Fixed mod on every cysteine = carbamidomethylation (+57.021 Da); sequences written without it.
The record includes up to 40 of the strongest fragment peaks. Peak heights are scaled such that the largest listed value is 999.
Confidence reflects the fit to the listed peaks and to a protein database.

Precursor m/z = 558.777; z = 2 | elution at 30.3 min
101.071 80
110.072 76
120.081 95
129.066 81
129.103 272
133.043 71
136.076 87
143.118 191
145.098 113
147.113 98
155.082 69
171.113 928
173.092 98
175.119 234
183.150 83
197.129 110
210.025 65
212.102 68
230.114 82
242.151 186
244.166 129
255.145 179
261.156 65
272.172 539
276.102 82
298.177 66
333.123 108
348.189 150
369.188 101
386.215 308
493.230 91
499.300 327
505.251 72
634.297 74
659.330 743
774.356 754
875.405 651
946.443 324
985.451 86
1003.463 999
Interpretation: LGATDCLNPR, secure, 99%
Formula: C45H77N15O16S
Share of listed intensity explained: 82%
From protein: All-trans-retinol dehydrogenase [NAD(+)] ADH4 (ADH4, P08319)
Protein positions: 241-250
Observed mass: 1115.539 Da
Stretches of unproven order: none
Annotation: y9 (1003.463), b2 (171.113), y6 (774.356), y5 (659.330), y7 (875.405), y2 (272.172), y4 (499.300), y8 (946.443), y3 (386.215), y1 (175.119), a2 (143.118), b3 (242.151), y2-NH3 (255.145), internal AT-CO (145.098), y3-NH3 (369.188), internal AT (173.092), y9-H2O++ (493.230), y9-H2O (985.451), internal GAT (230.114), internal GA (129.066), internal GA-CO (101.071), Imm-C(cam) (133.043), internal AT-H2O (155.082), internal NP (212.102)

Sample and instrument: Sample: Homo sapiens. Experimental condition: material: liver tissue; method: LC-MS/MS, Q Exactive HF. MS2 fragmentation method: HCD.